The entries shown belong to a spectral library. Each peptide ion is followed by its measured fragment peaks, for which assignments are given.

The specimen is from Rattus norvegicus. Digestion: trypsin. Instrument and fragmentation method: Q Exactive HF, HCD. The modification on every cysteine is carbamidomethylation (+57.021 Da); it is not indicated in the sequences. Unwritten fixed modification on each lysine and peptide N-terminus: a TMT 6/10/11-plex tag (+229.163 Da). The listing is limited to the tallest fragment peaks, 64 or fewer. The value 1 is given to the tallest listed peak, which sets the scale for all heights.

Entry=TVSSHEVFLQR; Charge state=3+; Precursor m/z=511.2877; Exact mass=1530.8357
mass/charge | Int. | label
101.071 | 0.048 | Q immonium
102.056 | 0.116 | E immonium
110.072 | 1.000 | H immonium
120.081 | 0.056 | F immonium
136.076 | 0.262 | 
158.092 | 0.041 | y1-NH3
173.150 | 0.042 | 
175.119 | 0.217 | y1
188.161 | 0.040 | 
217.398 | 0.167 | 
225.123 | 0.052 | 
230.171 | 0.528 | whole tag
242.150 | 0.113 | 
248.181 | 0.267 | 
286.150 | 0.039 | y2-NH3
288.202 | 0.086 | 
313.716 | 0.080 | 
315.259 | 0.201 | 
337.241 | 0.046 | 
357.210 | 0.097 | 
359.249 | 0.041 | 
362.205 | 0.039 | b5-H2O^2
371.209 | 0.132 | b5^2
376.276 | 0.676 | 
390.201 | 0.042 | 
408.735 | 0.039 | 
416.264 | 0.058 | y3
435.731 | 0.184 | b6^2
457.312 | 0.040 | 
464.315 | 0.047 | 
472.768 | 0.124 | 
478.316 | 0.061 | 
485.260 | 0.047 | b7^2
489.362 | 0.284 | 
505.338 | 0.120 | 
507.788 | 0.046 | 
517.317 | 0.059 | b3
521.830 | 0.065 | 
529.312 | 0.049 | 
539.338 | 0.071 | 
563.331 | 0.175 | y4
566.320 | 0.045 | 
572.816 | 0.043 | 
576.383 | 0.069 | 
578.377 | 0.060 | 
586.335 | 0.079 | b4-H2O
604.353 | 0.216 | b4
618.409 | 0.077 | 
651.429 | 0.127 | 
654.851 | 0.058 | 
662.398 | 0.197 | y5
678.933 | 0.050 | 
679.425 | 0.055 | 
686.442 | 0.057 | 
686.946 | 0.467 | 
687.448 | 0.780 | 
779.354 | 0.039 | 
780.349 | 0.042 | 
781.472 | 0.215 | 
791.444 | 0.189 | y6
867.465 | 0.057 | 
908.402 | 0.063 | 
909.405 | 0.078 | 
1216.749 | 0.043 | 
Estimated probability: 0.99

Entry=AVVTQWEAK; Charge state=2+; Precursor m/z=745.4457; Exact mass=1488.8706
mass/charge | Int. | label
101.072 | 0.054 | Q immonium
110.072 | 0.277 | 
120.081 | 0.071 | 
136.076 | 0.067 | 
173.149 | 0.059 | 
175.119 | 0.084 | 
175.157 | 0.076 | 
217.033 | 0.062 | 
229.169 | 0.056 | 
230.171 | 1.000 | whole tag
248.181 | 0.079 | 
273.212 | 0.114 | a1
301.208 | 0.331 | b1
315.260 | 0.083 | 
331.220 | 0.054 | 
343.255 | 0.229 | 
372.282 | 0.087 | a2
376.276 | 0.618 | y1
400.276 | 0.359 | b2
442.325 | 0.055 | 
447.315 | 0.260 | y2
487.732 | 0.068 | 
489.364 | 0.076 | 
499.344 | 0.241 | b3
505.320 | 0.075 | 
523.251 | 0.096 | 
564.845 | 0.058 | 
565.353 | 0.063 | 
576.357 | 0.129 | y3
586.418 | 0.113 | 
595.370 | 0.058 | 
600.392 | 0.128 | b4
654.345 | 0.111 | 
662.858 | 0.099 | 
686.405 | 0.111 | 
695.387 | 0.075 | 
700.457 | 0.073 | a5
701.443 | 0.489 | 
718.371 | 0.218 | 
723.432 | 0.063 | 
724.080 | 0.089 | 
724.415 | 0.121 | 
727.469 | 0.057 | 
728.457 | 0.239 | b5
736.430 | 0.190 | prec-H2O^2
747.461 | 0.451 | 
762.440 | 0.177 | y4
765.930 | 0.086 | 
800.511 | 0.092 | 
857.457 | 0.065 | 
890.492 | 0.080 | y5
914.529 | 0.078 | b6
991.542 | 0.212 | y6
1043.572 | 0.129 | b7
1090.621 | 0.143 | y7
1114.613 | 0.061 | b8
1147.614 | 0.117 | 
1170.622 | 0.130 | 
1189.671 | 0.099 | y8
1260.710 | 0.098 | 
1331.735 | 0.129 | 
1332.744 | 0.302 | 
1333.740 | 0.309 | 
1334.747 | 0.335 | 
Estimated probability: 0.99

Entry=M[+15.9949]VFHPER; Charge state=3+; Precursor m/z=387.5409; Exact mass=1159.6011
mass/charge | Int. | label
102.055 | 0.023 | E immonium
110.072 | 1.000 | H immonium
112.087 | 0.035 | R-NH3 immonium
115.087 | 0.018 | 
116.071 | 0.018 | 
120.081 | 0.114 | F immonium
136.076 | 0.035 | 
138.066 | 0.052 | 
150.059 | 0.016 | 
158.093 | 0.030 | y1-NH3
166.062 | 0.015 | 
175.119 | 0.202 | y1
178.134 | 0.047 | 
201.114 | 0.035 | y3^2
206.129 | 0.015 | 
217.150 | 0.013 | 
218.242 | 0.034 | 
223.156 | 0.333 | 
224.644 | 0.017 | 
230.171 | 0.176 | whole tag
238.119 | 0.019 | 
243.655 | 0.058 | 
247.108 | 0.014 | 
248.181 | 0.027 | 
251.150 | 0.243 | 
251.665 | 0.014 | 
255.648 | 0.014 | 
257.653 | 0.028 | 
262.152 | 0.019 | 
269.641 | 0.027 | y4^2
300.182 | 0.012 | 
304.163 | 0.021 | y2
334.709 | 0.018 | 
343.256 | 0.016 | 
344.214 | 0.044 | 
349.246 | 0.013 | 
355.070 | 0.035 | 
358.265 | 0.025 | 
361.209 | 0.035 | 
366.210 | 0.062 | prec-CH4SO^3
371.241 | 0.022 | 
376.276 | 0.181 | 
377.201 | 0.019 | b1
377.246 | 0.034 | 
377.288 | 0.021 | 
380.211 | 0.027 | 
384.191 | 0.019 | y3-NH3
401.214 | 0.290 | y3
412.277 | 0.066 | b2-CH4SO
448.280 | 0.012 | a2
459.233 | 0.024 | 
476.275 | 0.059 | b2
477.337 | 0.020 | 
499.303 | 0.014 | 
514.303 | 0.024 | 
523.345 | 0.522 | 
531.353 | 0.032 | 
538.271 | 0.037 | y4
555.310 | 0.024 | 
559.346 | 0.146 | b3-CH4SO
586.331 | 0.024 | 
601.336 | 0.018 | 
623.345 | 0.040 | b3
636.430 | 0.214 | 
Estimated probability: 0.99

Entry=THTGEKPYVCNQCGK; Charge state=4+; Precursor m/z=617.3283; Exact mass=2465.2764
mass/charge | Int. | label
101.071 | 0.032 | Q immonium
110.072 | 0.031 | H immonium
133.044 | 0.069 | C(cam) immonium
136.076 | 0.032 | Y immonium
175.119 | 0.027 | 
217.466 | 0.095 | 
217.492 | 0.043 | 
230.171 | 0.132 | whole tag
233.129 | 0.031 | 
248.181 | 0.046 | 
261.125 | 0.027 | 
275.082 | 0.033 | 
297.168 | 0.021 | y3^2
304.303 | 0.022 | 
331.219 | 0.021 | b1
344.213 | 0.034 | 
352.193 | 0.021 | 
371.554 | 0.045 | b6^3
376.275 | 0.093 | y1
378.198 | 0.037 | b5^2
403.904 | 0.023 | b7^3
431.246 | 0.034 | 
432.299 | 0.021 | 
433.299 | 0.364 | y2
448.931 | 0.043 | 
458.260 | 0.063 | b8^3
468.277 | 0.039 | b2
471.312 | 0.032 | 
481.949 | 0.022 | 
490.283 | 0.025 | 
491.287 | 0.032 | b9^3
491.614 | 0.033 | 
500.267 | 0.083 | 
504.330 | 0.019 | 
518.278 | 1.000 | 
542.832 | 0.026 | 
556.830 | 0.186 | b6^2
571.341 | 0.065 | 
576.312 | 0.022 | 
582.642 | 0.023 | b11^3
582.975 | 0.043 | b11^3 M+1
585.311 | 0.035 | 
587.332 | 0.046 | 
588.316 | 0.031 | 
589.352 | 0.674 | 
593.328 | 0.243 | y3
596.013 | 0.030 | 
599.337 | 0.295 | 
620.319 | 0.032 | 
625.327 | 0.034 | b12^3
672.890 | 0.040 | 
686.886 | 0.106 | b8^2
704.368 | 0.052 | y4-NH3
721.390 | 0.042 | y4
722.415 | 0.042 | 
722.926 | 0.026 | 
735.921 | 0.027 | 
736.422 | 0.145 | b9^2
755.387 | 0.024 | b5
802.431 | 0.027 | 
816.437 | 0.039 | b10^2
835.433 | 0.022 | y5
873.454 | 0.051 | b11^2
937.481 | 0.030 | b12^2
Estimated probability: 0.99